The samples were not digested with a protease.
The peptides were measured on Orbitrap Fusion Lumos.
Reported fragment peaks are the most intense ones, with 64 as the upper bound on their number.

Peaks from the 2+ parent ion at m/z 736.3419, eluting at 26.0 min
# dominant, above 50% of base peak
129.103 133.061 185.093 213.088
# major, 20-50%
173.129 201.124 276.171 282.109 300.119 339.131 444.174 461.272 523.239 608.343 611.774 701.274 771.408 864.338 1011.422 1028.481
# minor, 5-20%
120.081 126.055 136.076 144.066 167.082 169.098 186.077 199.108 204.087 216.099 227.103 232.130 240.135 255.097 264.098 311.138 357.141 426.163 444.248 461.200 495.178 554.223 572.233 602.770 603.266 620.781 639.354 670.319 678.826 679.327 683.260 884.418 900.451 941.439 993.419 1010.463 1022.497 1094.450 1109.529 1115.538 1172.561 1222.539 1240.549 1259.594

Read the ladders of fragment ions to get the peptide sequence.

Neutral precursor mass: 1470.669 Da, from m/z 736.3419 at charge 2+.

y ions in order from the C-terminus, measured from water plus a proton (19.018):
y1 133.061: +114.043 = N
y2 232.130: +99.069 = V
y4 461.272: +229.142 = a gap that fits K + T (order open)
y5 608.343: +147.071 = F
y6 771.408: +163.065 = Y
y7 900.451: +129.043 = E
y9 1115.538: +215.087 = a gap that fits N + T, or Q + S (order open)
y10 1172.561: +57.023 = G
y11 1259.594: +87.033 = S
Last y ion to whole peptide (MH+): 212.08 = a gap that fits D + P (order open)

b series, N-terminal end first, starting from the mass of a proton (1.007):
b2 213.088: +212.081 = a gap that fits D + P (order open)
b3 300.119: +87.031 = S
b4 357.141: +57.022 = G
b5 444.174: +87.033 = S
b6 572.233: +128.059 = Q
b7 701.274: +129.041 = E
b8 864.338: +163.064 = Y
b 1240.549: +376.211 = unidentified residues
Spacing between the final b ion and MH+ minus water: 213.12 = a gap that fits G + R, or N + V (order open)

From these steps alone: <212.081>SGSQEYF<229.142>VN.

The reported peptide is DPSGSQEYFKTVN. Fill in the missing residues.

212.081 = DP (calculated 212.080)
229.142 = KT (calculated 229.143)
The peptide's calculated mass is 1470.663 Da.

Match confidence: almost certain
Peak labels: 133.06 -> y1+ | 232.13 -> y2+ | 461.27 -> y4+ | 608.34 -> y5+ | 771.41 -> y6+ | 900.45 -> y7+ | 1115.54 -> y9+ | 1172.56 -> y10+ | 1259.59 -> y11+ | 678.83 -> y12++ | 213.09 -> b2+ | 300.12 -> b3+ | 357.14 -> b4+ | 444.17 -> b5+ | 572.23 -> b6+ | 701.27 -> b7+ | 864.34 -> b8+ | 1240.55 -> b11+ | 620.78 -> b11++ | 670.32 -> b12++ | 444.25 -> y4-NH3+ | 282.11 -> b3-H2O+ | 339.13 -> b4-H2O+ | 426.16 -> b5-H2O+ | 554.22 -> b6-H2O+ | 683.26 -> b7-H2O+ | 1222.54 -> b11-H2O+ | 611.77 -> b11-H2O++ | 185.09 -> a2+ | 173.13 -> internal-TV-CO | 201.12 -> internal-TV | 216.10 -> internal-SQ | 276.17 -> internal-FK | 311.14 -> internal-YF | 120.08 -> imm. F | 136.08 -> imm. Y | 679.33 -> y12++ iso1